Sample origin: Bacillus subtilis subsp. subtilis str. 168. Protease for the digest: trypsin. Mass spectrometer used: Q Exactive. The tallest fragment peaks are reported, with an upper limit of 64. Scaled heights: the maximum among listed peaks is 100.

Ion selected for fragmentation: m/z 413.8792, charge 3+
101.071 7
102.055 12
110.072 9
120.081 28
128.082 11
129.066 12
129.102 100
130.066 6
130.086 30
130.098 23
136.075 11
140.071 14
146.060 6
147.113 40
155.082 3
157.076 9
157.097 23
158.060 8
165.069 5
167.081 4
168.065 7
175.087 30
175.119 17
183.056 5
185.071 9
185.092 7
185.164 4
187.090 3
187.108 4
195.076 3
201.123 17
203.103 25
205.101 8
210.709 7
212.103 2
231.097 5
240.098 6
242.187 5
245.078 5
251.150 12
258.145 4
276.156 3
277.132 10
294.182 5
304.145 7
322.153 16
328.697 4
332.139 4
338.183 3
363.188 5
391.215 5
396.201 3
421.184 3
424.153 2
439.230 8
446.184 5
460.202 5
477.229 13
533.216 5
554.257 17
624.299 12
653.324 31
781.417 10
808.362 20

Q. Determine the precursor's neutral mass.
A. Subtract 1.00728 from the m/z and multiply the result by 3: 1238.616 Da.

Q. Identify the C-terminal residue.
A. Arginine, R.

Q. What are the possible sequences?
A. TEDIKVDTYR (prob. 99%)

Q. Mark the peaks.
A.
175.119,y1 +R
338.183,y2 +Y
439.230,y3 +T
554.257,y4 +D
653.324,y5 +V
781.417,y6 +K
391.215,y6++
231.097,b2 +TE
203.103,a2
102.055,imm(E)
136.075,imm(Y)

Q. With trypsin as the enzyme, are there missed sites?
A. Total missed: 1 (after K5).